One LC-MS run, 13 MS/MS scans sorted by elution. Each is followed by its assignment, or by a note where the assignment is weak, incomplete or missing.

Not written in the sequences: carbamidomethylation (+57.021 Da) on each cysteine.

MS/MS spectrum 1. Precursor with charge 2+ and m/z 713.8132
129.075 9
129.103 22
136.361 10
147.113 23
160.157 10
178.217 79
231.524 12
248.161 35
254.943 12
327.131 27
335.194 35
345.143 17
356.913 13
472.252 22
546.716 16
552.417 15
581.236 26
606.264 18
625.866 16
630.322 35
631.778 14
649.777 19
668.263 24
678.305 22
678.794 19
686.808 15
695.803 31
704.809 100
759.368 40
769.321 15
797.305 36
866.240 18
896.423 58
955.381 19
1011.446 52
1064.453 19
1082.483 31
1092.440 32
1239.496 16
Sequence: AGSEADHEGTHSTK - very strong, 99%
Monoisotopic mass: 1425.6120 Da
Mass error: -0.1 ppm
Backbone bonds with an ion: 12 of 13
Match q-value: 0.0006
Neutral mass: 1425.612 Da
Stretches of unproven order: G9-T10
Fragment assignments: 129.103 is y(1)-H2O | 147.113 is y(1) | 248.161 is y(2) | 327.131 is b(4)-H2O | 335.194 is y(3) | 345.143 is b(4) | 472.252 is y(4) | 546.716 is b(11)²⁺ | 581.236 is b(12)-H2O²⁺ | 606.264 is y(11)²⁺ | 630.322 is y(6) | 649.777 is y(12)²⁺ | 668.263 is b(7) | 678.305 is y(13)²⁺ | 704.809 is p-H2O²⁺ | 759.368 is y(7) | 797.305 is b(8) | 896.423 is y(8) | 955.381 is b(10) | 1011.446 is y(9) | 1082.483 is y(10) | 1092.440 is b(11)

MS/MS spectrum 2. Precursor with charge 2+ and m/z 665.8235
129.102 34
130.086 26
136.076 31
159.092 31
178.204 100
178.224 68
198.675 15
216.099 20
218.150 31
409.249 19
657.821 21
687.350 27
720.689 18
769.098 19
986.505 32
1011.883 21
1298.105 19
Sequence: NTEGKNPDAWAK - strong, 90%
Monoisotopic mass: 1329.6313 Da
Mass error: +0.8 ppm
Backbone bonds with an ion: 4 of 11
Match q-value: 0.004
Protein's organism: Macaca mulatta
Neutral mass: 1329.632 Da
Stretches of unproven order: N1-T2, G4-N6, P7-W10, A11-K12
Fragment assignments: 129.102 is y(1)-H2O | 130.086 is y(1)-NH3 | 159.092 is imm W | 216.099 is b(2) | 218.150 is y(2) | 687.350 is y(6) | 986.505 is y(9)

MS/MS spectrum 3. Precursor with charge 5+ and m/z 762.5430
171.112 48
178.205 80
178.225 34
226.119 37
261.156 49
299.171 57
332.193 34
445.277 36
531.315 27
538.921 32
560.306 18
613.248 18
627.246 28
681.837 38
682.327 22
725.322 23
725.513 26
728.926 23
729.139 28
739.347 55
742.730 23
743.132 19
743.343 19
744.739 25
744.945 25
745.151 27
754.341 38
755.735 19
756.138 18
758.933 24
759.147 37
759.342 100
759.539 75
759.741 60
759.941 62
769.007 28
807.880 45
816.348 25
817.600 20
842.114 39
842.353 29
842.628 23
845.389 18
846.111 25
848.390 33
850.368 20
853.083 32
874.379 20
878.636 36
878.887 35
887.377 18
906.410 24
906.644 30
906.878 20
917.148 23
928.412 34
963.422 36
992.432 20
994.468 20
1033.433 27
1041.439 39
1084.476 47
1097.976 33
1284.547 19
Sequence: VAQLEEQCQEPCKDTVQIHDITGKDCQDIANK and a calcium ion in place of two protons (+37.947 Da), position not fixed by the fragments - weak, 40%
Neutral mass: 3807.679 Da
Fragment assignments: 171.112 is b(2) | 261.156 is y(2) | 299.171 is b(3) | 332.193 is y(3) | 445.277 is y(4) | 538.921 is y(14)³⁺ | 560.306 is y(5) | 681.837 is y(12)²⁺ | 739.347 is y(13)²⁺ | 742.730 is y(31)⁵⁺ | 758.933 is p-H2O⁵⁺ | 759.147 is p-NH3⁵⁺ | 759.342 is p-NH3⁵⁺ 13C | 759.539 is p-NH3⁵⁺ 13C2 | 759.741 is p-NH3⁵⁺ 13C3 | 807.880 is y(14)²⁺ | 816.348 is b(20)³⁺ | 848.390 is y(7) | 963.422 is y(8) | 1041.439 is b(17)²⁺ | 1097.976 is b(18)²⁺

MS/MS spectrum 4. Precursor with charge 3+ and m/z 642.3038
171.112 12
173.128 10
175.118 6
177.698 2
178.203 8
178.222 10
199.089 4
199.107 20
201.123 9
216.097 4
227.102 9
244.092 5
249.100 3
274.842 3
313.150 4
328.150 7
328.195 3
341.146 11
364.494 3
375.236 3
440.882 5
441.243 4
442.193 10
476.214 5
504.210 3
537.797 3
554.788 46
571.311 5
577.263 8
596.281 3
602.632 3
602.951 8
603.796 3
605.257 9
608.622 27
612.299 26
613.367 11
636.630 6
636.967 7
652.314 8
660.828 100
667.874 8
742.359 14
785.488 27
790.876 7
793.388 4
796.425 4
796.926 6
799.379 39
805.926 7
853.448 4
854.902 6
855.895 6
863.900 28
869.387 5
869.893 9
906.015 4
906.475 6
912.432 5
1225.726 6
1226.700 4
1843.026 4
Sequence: TPENYPN(+0.98)GGLIRNYCR - very strong, 98%
Monoisotopic mass: 1923.8897 Da
Mass error: -0.1 ppm
Backbone bonds with an ion: 8 of 15
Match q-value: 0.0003
Neutral mass: 1923.890 Da
Stretches of unproven order: G8-C15
Fragment assignments: 171.112 is a(2) | 175.118 is y(1) | 199.107 is b(2) | 216.097 is int EN-CO | 227.102 is int PE | 244.092 is int EN | 328.150 is b(3) | 341.146 is int PEN | 442.193 is b(4) | 504.210 is int PENY | 554.788 is y(9)²⁺ | 577.263 is a(5) | 605.257 is b(5) | 608.622 is y(15)³⁺ | 612.299 is y(10)²⁺ | 636.630 is p-NH3³⁺ | 636.967 is p-NH3³⁺ 13C | 652.314 is y(11)-NH3²⁺ | 660.828 is y(11)²⁺ | 742.359 is y(12)²⁺ | 799.379 is y(13)²⁺ | 854.902 is y(14)-H2O²⁺ | 863.900 is y(14)²⁺ | 912.432 is y(15)²⁺

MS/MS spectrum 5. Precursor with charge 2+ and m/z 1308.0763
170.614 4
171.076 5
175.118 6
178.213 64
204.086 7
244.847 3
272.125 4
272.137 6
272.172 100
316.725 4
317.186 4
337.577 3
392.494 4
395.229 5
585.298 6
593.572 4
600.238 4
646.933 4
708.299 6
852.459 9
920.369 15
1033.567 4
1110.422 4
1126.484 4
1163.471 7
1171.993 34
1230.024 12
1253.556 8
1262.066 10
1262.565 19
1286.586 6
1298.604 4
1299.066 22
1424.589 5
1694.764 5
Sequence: NYCRNPDAEIRPWCYTMDPR via the M+1 peak - weak, 60%
Neutral mass: 2614.138 Da (M+1 peak)
Fragment assignments: 175.118 is y(1) | 272.172 is y(2) | 708.299 is b(5) | 920.369 is b(7) | 1163.471 is b(18)-NH3²⁺ | 1171.993 is b(18)²⁺ | 1299.066 is p-NH3²⁺ | 1694.764 is y(13)

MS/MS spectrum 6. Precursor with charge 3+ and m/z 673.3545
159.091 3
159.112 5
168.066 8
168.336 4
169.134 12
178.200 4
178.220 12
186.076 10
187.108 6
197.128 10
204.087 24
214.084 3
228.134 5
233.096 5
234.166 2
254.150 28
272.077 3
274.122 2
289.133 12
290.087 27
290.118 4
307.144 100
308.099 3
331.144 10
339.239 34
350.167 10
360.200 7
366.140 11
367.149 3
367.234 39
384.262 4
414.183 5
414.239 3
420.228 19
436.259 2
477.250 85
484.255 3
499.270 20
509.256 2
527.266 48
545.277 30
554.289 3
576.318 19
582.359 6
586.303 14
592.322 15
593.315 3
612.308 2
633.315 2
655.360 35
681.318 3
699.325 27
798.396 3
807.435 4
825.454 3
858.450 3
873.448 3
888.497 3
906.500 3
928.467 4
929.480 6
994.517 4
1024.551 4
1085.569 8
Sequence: SVVQPSVGAAAGPVVPPCP(+15.99)GR - very weak, 35%
Neutral mass: 2017.042 Da
Fragment assignments: 159.112 is a(2) | 187.108 is b(2) | 350.167 is y(6)²⁺ | 414.239 is b(4) | 699.325 is y(6) | 798.396 is y(7) | 807.435 is b(9)-H2O | 825.454 is b(9) | 994.517 is y(9) | 1024.551 is b(12)

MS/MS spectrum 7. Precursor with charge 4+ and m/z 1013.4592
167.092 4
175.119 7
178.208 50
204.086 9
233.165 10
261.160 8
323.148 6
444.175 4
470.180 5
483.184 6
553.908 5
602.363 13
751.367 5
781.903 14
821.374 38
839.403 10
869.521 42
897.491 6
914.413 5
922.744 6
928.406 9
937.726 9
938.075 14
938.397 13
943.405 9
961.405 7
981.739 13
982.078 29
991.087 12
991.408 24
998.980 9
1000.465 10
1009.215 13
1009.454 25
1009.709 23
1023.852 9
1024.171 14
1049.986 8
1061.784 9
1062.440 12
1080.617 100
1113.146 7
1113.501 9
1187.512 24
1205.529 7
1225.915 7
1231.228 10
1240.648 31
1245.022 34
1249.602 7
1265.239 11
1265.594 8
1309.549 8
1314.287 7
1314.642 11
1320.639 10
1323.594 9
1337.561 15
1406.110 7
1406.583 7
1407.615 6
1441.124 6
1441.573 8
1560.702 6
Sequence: GSPVRQCRPNGMWDGETAVCDN(+0.98)GAGHCPNPGISLGAVR - strong, 90%
Monoisotopic mass: 4049.8102 Da
Mass error: -0.6 ppm
Backbone bonds with an ion: 12 of 37
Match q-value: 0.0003
Protein's organism: Macaca mulatta
Neutral mass: 4049.808 Da
Stretches of unproven order: G1-D14, G15-E16, T17-A18, C20-D21, G23-G25, P28-N29, P30-I32, S33-V37
Fragment assignments: 175.119 is y(1) | 323.148 is int GAGH | 602.363 is y(6) | 781.903 is y(16)²⁺ | 821.374 is b(14)²⁺ | 839.403 is y(17)²⁺ | 869.521 is y(9) | 914.413 is b(16)²⁺ | 937.726 is b(26)³⁺ | 991.087 is b(27)³⁺ | 1000.465 is b(18)²⁺ | 1009.215 is p-NH3⁴⁺ | 1049.986 is b(19)²⁺ | 1080.617 is y(11) | 1187.512 is b(21)²⁺ | 1205.529 is y(24)²⁺ | 1240.648 is y(12) | 1245.022 is b(22)²⁺ | 1323.594 is b(12)-NH3 | 1337.561 is b(25)²⁺ | 1406.110 is b(26)²⁺ | 1441.124 is y(28)-H2O²⁺

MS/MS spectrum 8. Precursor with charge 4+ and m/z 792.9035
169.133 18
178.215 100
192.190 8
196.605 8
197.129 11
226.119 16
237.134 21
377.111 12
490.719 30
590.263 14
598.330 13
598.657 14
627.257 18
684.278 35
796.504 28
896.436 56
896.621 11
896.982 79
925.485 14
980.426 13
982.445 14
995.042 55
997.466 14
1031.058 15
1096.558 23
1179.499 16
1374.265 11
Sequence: HDTCLGPQAQAPVPVDFCQHLPKPVTVR via the M+1 peak - strong, 90%
Monoisotopic mass: 3166.5804 Da
Backbone bonds with an ion: 6 of 27
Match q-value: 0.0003
Protein's organism: Macaca mulatta
Neutral mass: 3167.585 Da (M+1 peak)
Stretches of unproven order: H1-L5, P7-A9, Q10-A11, P12-V13, P14-L21, P22-R28
Fragment assignments: 169.133 is int PV-CO | 197.129 is int PV | 226.119 is int PQ | 377.111 is int DTC | 490.719 is b(9)²⁺ | 590.263 is b(11)²⁺ | 598.330 is y(15)³⁺ | 627.257 is b(5) | 684.278 is b(6) | 796.504 is y(7) | 896.982 is y(15)²⁺ | 980.426 is b(9) | 995.042 is y(17)²⁺

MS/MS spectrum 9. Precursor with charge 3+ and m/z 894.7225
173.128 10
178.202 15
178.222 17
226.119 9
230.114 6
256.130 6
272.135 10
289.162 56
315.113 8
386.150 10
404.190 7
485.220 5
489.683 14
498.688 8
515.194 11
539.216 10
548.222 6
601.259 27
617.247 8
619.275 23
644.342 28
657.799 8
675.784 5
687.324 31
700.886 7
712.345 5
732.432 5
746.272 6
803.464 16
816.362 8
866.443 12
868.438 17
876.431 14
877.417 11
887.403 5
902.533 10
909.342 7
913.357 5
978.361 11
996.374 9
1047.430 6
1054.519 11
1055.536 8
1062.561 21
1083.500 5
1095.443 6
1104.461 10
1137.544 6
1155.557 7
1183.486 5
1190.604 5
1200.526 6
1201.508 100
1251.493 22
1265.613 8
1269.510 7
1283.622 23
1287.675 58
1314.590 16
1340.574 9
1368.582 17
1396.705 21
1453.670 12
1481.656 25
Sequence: RDPCGCYSVSSVLPGCAEPWN(+0.98)NR - very strong, 98%
Monoisotopic mass: 2681.1421 Da
Mass error: +1.3 ppm
Backbone bonds with an ion: 15 of 22
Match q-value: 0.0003
Neutral mass: 2681.146 Da
Stretches of unproven order: R1-D2, P3-C6, P19-W20, N22-R23
Fragment assignments: 272.135 is b(2) | 289.162 is y(2) | 315.113 is int PCG | 386.150 is int PGCA | 404.190 is y(3) | 489.683 is b(8)-H2O²⁺ | 498.688 is b(8)²⁺ | 515.194 is int PGCAE | 539.216 is b(9)-H2O²⁺ | 548.222 is b(9)²⁺ | 601.259 is y(10)²⁺ | 657.799 is y(11)²⁺ | 675.784 is b(12)-H2O²⁺ | 687.324 is y(5) | 746.272 is b(6) | 816.362 is y(6) | 887.403 is y(7) | 909.342 is b(7) | 978.361 is b(8)-H2O | 996.374 is b(8) | 1047.430 is y(8) | 1095.443 is b(9) | 1104.461 is y(9) | 1183.486 is y(10)-H2O | 1201.508 is y(10) | 1251.493 is b(11)-H2O | 1269.510 is b(11) | 1314.590 is y(11) | 1340.574 is a(12) | 1368.582 is b(12) | 1481.656 is b(13)

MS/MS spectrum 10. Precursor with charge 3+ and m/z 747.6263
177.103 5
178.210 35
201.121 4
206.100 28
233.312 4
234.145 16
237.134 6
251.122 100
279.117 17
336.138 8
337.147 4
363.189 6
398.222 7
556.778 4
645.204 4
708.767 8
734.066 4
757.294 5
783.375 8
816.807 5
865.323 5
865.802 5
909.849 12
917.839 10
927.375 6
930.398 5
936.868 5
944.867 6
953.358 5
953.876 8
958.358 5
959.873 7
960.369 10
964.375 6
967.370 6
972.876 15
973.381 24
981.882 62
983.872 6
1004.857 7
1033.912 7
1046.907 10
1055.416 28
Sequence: MFGSSVTDCSSNFCLFESK with a calcium ion in place of two protons (+37.947 Da); the site is not settled - weak, 40%
Neutral mass: 2239.857 Da
Fragment assignments: 234.145 is y(2) | 251.122 is a(2) | 279.117 is b(2) | 336.138 is b(3) | 363.189 is y(3) | 783.375 is y(6) | 816.807 is y(13)²⁺ | 909.849 is y(15)²⁺ | 944.867 is y(16)-NH3²⁺ | 953.358 is y(16)²⁺ | 972.876 is y(17)-H2O²⁺ | 973.381 is y(17)-NH3²⁺ | 981.882 is y(17)²⁺ | 1046.907 is y(18)-NH3²⁺ | 1055.416 is y(18)²⁺

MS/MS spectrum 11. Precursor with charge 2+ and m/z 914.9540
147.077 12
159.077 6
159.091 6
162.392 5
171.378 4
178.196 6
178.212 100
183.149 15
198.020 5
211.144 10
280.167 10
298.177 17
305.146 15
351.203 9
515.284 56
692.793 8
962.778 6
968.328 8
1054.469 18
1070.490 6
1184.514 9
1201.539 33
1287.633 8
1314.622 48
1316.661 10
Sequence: AHNSVGSGSWAFIPISAGA - strong, 90%
Monoisotopic mass: 1827.8904 Da
Mass error: +1.7 ppm
Backbone bonds with an ion: 5 of 18
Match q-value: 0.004
Neutral mass: 1827.893 Da
Stretches of unproven order: A1-A11, P14-I15, S16-A17, G18-A19
Fragment assignments: 147.077 is y(2) | 159.077 is int SA | 159.091 is imm W | 183.149 is int IP-CO | 211.144 is int IP | 280.167 is int PIS-H2O | 298.177 is int PIS | 305.146 is y(4) | 515.284 is y(6) | 1054.469 is b(11) | 1184.514 is b(12)-NH3 | 1201.539 is b(12) | 1314.622 is b(13)

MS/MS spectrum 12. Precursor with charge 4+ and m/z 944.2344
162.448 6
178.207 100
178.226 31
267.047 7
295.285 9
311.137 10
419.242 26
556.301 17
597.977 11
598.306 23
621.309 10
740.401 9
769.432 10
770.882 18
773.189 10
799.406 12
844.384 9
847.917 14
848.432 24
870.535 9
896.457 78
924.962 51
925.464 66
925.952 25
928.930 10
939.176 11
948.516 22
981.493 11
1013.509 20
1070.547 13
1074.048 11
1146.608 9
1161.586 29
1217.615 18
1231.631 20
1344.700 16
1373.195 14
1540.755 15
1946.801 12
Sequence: QAGAAGSLLNFGPGVLSSGQLGPPGPPN(+0.98)APDHAALHPFR - moderate, 75%
Neutral mass: 3772.908 Da
Fragment assignments: 311.137 is b(4)-NH3 | 419.242 is y(3) | 556.301 is y(4) | 597.977 is y(17)³⁺ | 598.306 is y(17)³⁺ 13C | 769.432 is b(9) | 770.882 is y(14)²⁺ | 799.406 is y(15)²⁺ | 847.917 is y(16)²⁺ | 896.457 is y(17)²⁺ | 924.962 is y(18)²⁺ | 925.464 is y(18)²⁺ 13C | 948.516 is y(8) | 981.493 is y(19)²⁺ | 1013.509 is b(11)-NH3 | 1070.547 is b(12)-NH3 | 1074.048 is y(21)²⁺ | 1217.615 is y(24)²⁺ | 1231.631 is y(11) | 1540.755 is y(14)

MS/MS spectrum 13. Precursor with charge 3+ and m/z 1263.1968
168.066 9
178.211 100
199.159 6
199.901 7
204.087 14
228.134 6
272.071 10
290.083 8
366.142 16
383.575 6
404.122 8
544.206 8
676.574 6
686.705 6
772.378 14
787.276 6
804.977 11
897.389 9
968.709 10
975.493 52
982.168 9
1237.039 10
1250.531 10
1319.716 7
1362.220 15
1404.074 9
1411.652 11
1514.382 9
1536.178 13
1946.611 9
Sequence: ECNWQSCPINCLLGDFGPWSDCDPCVEKQSK via the M+1 peak - weak, 60%
Neutral mass: 3786.569 Da (M+1 peak)
Fragment assignments: 272.071 is b(2)-H2O | 290.083 is b(2) | 404.122 is b(3) | 787.276 is b(6)-H2O | 975.493 is y(8) | 1250.531 is y(10) | 1411.652 is y(24)²⁺

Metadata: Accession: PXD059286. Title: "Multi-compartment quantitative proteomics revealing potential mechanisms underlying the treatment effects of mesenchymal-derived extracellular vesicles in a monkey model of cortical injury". Derived from Macaca mulatta. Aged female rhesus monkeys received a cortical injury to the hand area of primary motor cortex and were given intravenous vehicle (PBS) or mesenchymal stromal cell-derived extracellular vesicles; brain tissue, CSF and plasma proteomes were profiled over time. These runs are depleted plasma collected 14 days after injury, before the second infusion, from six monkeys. Protease for the digest: trypsin. The instrument in this experiment was Orbitrap Fusion Lumos; ions were fragmented by HCD.